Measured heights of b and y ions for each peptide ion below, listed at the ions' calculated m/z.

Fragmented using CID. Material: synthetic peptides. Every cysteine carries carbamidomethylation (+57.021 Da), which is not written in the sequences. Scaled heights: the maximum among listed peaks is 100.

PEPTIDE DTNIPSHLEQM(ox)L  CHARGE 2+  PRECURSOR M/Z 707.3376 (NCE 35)
(217.082,2) <b2>; (279.137,6) <y2>; (331.125,13) <b3>; (407.196,7) <y3>; (444.209,26) <b4>; (485.737,2) <y8^2>
(504.243,2) <b9^2>; (536.238,2) <y4>; (541.262,2) <b5>; (542.279,2) <y9^2>; (568.273,6) <b10^2>; (599.300,13) <y10^2>
(628.294,6) <b6>; (641.790,81) <b11^2>; (649.323,14) <y5>; (765.353,2) <b7>; (786.381,2) <y6>; (873.413,2) <y7>
(878.437,3) <b8>; (970.466,100) <y8>; (1007.479,21) <b9>; (1083.550,4) <y9>; (1135.538,19) <b10>

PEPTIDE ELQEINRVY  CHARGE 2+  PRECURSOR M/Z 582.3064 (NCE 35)
(182.081,31) <y1>; (243.134,5) <b2>; (281.150,17) <y2>; (371.193,10) <b3>; (437.251,20) <y3>; (442.235,21) <b7^2>
(461.243,22) <y7^2>; (491.769,100) <b8^2>; (500.235,9) <b4>; (517.785,3) <y8^2>; (551.294,69) <y4>; (613.319,16) <b5>
(664.378,26) <y5>; (727.362,4) <b6>; (793.420,25) <y6>; (883.463,19) <b7>; (921.479,11) <y7>; (982.532,48) <b8>

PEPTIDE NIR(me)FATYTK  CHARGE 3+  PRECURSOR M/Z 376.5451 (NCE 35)
(199.629,18) <b3^2>; (206.116,2) <y3^2>; (228.134,9) <b2>; (248.160,2) <y2>; (256.639,4) <y4^2>; (273.163,4) <b4^2>
(292.158,2) <y5^2>; (308.682,10) <b5^2>; (359.206,41) <b6^2>; (398.251,2) <b3>; (411.224,10) <y3>; (450.751,82) <y7^2>
(507.293,12) <y8^2>; (512.271,100) <y4>; (545.319,1) <b4>; (583.309,2) <y5>; (616.357,1) <b5>; (730.377,1) <y6>

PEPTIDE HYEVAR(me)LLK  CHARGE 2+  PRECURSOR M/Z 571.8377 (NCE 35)
(260.197,2) <y2>; (265.124,2) <b4^2>; (301.130,67) <b2>; (357.255,3) <y6^2>; (373.281,6) <y3>; (385.701,4) <b6^2>
(421.777,1) <y7^2>; (430.172,13) <b3>; (442.243,15) <b7^2>; (498.785,70) <b8^2>; (503.308,34) <y8^2>; (529.241,13) <b4>
(543.398,59) <y4>; (600.278,3) <b5>; (614.435,15) <y5>; (713.503,26) <y6>; (770.394,3) <b6>; (842.546,100) <y7>
(883.478,6) <b7>; (996.562,17) <b8>; (1005.609,41) <y8>

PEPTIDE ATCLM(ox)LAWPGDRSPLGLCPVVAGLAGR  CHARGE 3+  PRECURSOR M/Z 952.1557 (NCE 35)
(303.178,2) <y3>; (371.732,1) <y8^2>; (416.262,3) <y4>; (446.207,2) <b4>; (473.283,7) <y5>; (500.274,5) <y10^2>
(544.320,12) <y6>; (556.816,1) <y11^2>; (585.327,2) <y12^2>; (593.242,5) <b5>; (641.869,3) <y13^2>; (643.389,9) <y7>
(690.395,15) <y14^2>; (694.826,3) <b12^2>; (706.326,6) <b6>; (733.911,5) <y15^2>; (738.342,4) <b13^2>; (742.457,8) <y8>
(777.363,21) <b7>; (786.869,5) <b14^2>; (811.962,70) <y16^2>; (839.510,75) <y9>; (843.411,16) <b15^2>; (869.475,11) <y17^2>
(871.921,20) <b16^2>; (897.986,8) <y18^2>; (928.463,38) <b17^2>; (946.512,6) <y19^2>; (963.443,18) <b8>; (999.540,48) <y10>
(1008.479,43) <b18^2>; (1039.552,100) <y20^2>; (1057.005,5) <b19^2>; (1060.495,5) <b9>; (1075.070,48) <y21^2>; (1106.539,8) <b20^2>
(1112.625,9) <y11>; (1117.517,8) <b10>; (1131.612,29) <y22^2>; (1156.073,12) <b21^2>; (1169.646,22) <y12>; (1191.592,12) <b22^2>
(1205.130,12) <y23^2>; (1220.103,8) <b23^2>; (1232.544,5) <b11>; (1261.672,14) <y24^2>; (1276.645,6) <b24^2>; (1282.730,6) <y13>
(1312.163,6) <b25^2>; (1340.674,2) <b26^2>; (1341.688,5) <y25^2>; (1379.783,11) <y14>; (1388.645,1) <b12>; (1392.211,2) <y26^2>
(1466.815,6) <y15>; (1475.677,7) <b13>; (1855.919,2) <b17>

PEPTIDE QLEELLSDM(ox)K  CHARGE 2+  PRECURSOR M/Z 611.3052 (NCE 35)
(242.150,3) <b2>; (294.148,27) <y2>; (409.175,13) <y3>; (496.207,100) <y4>; (722.375,27) <y6>; (726.403,10) <b6>
(851.418,17) <y7>; (928.462,7) <b8>; (980.461,23) <y8>

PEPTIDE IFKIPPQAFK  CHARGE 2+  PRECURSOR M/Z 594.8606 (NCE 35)
(261.160,3) <b2>; (344.195,1) <y6^2>; (389.255,12) <b3>; (464.784,25) <y8^2>; (493.277,1) <y4>; (502.339,51) <b4>
(521.808,1) <b9^2>; (538.319,9) <y9^2>; (687.382,100) <y6>; (800.466,28) <y7>; (895.540,1) <b8>; (928.561,12) <y8>
(1042.608,3) <b9>

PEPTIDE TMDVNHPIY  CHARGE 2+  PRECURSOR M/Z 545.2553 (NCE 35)
(182.081,9) <y1>; (233.095,21) <b2>; (348.122,12) <b3>; (349.650,1) <b6^2>; (392.218,8) <y3>; (429.211,2) <y7^2>
(447.191,7) <b4>; (454.718,22) <b8^2>; (494.731,5) <y8^2>; (529.277,3) <y4>; (561.234,2) <b5>; (643.320,20) <y5>
(698.293,9) <b6>; (742.388,14) <y6>; (795.345,1) <b7>; (857.415,100) <y7>; (908.429,24) <b8>; (988.456,1) <y8>

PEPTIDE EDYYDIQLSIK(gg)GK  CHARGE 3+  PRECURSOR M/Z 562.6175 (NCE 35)
(204.134,8) <y2>; (223.640,2) <y3^2>; (245.077,2) <b2>; (280.182,4) <y4^2>; (323.698,13) <y5^2>; (380.240,16) <y6^2>
(408.140,1) <b3>; (444.269,41) <y7^2>; (446.272,24) <y3>; (500.811,42) <y8^2>; (639.856,100) <y10^2>; (646.388,31) <y5>
(686.230,4) <b5>; (721.388,32) <y11^2>; (741.859,2) <b11^2>; (759.472,23) <y6>; (778.901,2) <y12^2>; (799.314,3) <b6>
(887.531,6) <y7>; (927.373,4) <b7>; (1040.457,1) <b8>

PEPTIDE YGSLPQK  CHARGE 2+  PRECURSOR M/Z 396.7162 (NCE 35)
(147.113,12) <y1>; (221.092,61) <b2>; (275.171,4) <y2>; (308.124,23) <b3>; (372.224,72) <y3>; (421.208,11) <b4>
(485.308,22) <y4>; (518.261,2) <b5>; (572.340,100) <y5>; (629.362,82) <y6>; (646.320,12) <b6>

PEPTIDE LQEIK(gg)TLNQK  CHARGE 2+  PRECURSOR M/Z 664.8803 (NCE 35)
(242.150,41) <b2>; (275.171,7) <y2>; (371.193,46) <b3>; (389.214,46) <y3>; (423.246,5) <y6^2>; (470.777,2) <b7^2>
(479.788,3) <y7^2>; (484.277,24) <b4>; (502.298,22) <y4>; (527.798,1) <b8^2>; (544.309,19) <y8^2>; (591.828,3) <b9^2>
(603.346,92) <y5>; (608.338,86) <y9^2>; (726.414,40) <b5>; (827.462,15) <b6>; (845.484,88) <y6>; (940.546,36) <b7>
(958.568,53) <y7>; (1054.589,13) <b8>; (1087.611,100) <y8>; (1182.648,9) <b9>